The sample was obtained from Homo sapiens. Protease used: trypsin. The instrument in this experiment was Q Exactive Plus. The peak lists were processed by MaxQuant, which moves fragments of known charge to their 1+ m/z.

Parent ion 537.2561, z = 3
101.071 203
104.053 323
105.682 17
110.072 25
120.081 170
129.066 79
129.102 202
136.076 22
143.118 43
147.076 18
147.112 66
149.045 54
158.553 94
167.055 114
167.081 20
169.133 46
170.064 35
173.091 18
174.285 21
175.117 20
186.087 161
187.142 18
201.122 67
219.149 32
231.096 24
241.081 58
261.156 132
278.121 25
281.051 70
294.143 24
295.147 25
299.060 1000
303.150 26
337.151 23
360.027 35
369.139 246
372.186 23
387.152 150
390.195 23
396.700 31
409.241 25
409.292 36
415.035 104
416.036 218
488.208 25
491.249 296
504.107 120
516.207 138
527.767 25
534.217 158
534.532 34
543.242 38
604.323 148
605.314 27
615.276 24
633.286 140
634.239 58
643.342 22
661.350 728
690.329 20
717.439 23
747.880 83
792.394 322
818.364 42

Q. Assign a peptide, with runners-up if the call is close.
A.
1) EEQFVGQMGLTENK - 99%

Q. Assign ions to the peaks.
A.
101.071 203 immonium Q
104.053 323 immonium M
105.682 17 unknown
110.072 25 unknown
120.081 170 immonium F
129.066 79 unknown
129.102 202 y1-H2O
136.076 22 unknown
143.118 43 unknown
147.076 18 unknown
147.112 66 y1
149.045 54 unknown
158.553 94 unknown
167.055 114 unknown
167.081 20 unknown
169.133 46 unknown
170.064 35 unknown
173.091 18 unknown
174.285 21 unknown
175.117 20 unknown
186.087 161 int GQ
187.142 18 unknown
201.122 67 unknown
219.149 32 unknown
231.096 24 a2
241.081 58 b2-H2O
261.156 132 y2
278.121 25 unknown
281.051 70 unknown
294.143 24 unknown
295.147 25 unknown
299.060 1000 unknown
303.150 26 unknown
337.151 23 unknown
360.027 35 unknown
369.139 246 b3-H2O
372.186 23 y3-H2O
387.152 150 b3
390.195 23 y3
396.700 31 y7++
409.241 25 unknown
409.292 36 unknown
415.035 104 unknown
416.036 218 unknown
488.208 25 unknown
491.249 296 y4
504.107 120 unknown
516.207 138 b4-H2O
527.767 25 unknown
534.217 158 b4
534.532 34 unknown
543.242 38 unknown
604.323 148 y5
605.314 27 unknown
615.276 24 b5-H2O
633.286 140 b5
634.239 58 unknown
643.342 22 y6-H2O
661.350 728 y6
690.329 20 unknown
717.439 23 unknown
747.880 83 unknown
792.394 322 y7
818.364 42 b7

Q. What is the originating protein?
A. PDZ domain-containing protein 8 (PDZD8, Q8NEN9), residues 827 to 840.

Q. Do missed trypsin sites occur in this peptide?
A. No missed sites.

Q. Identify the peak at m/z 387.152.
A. The ion observed at m/z 387.152 is b3. It represents the first 3 residues (EEQ), charge 1+.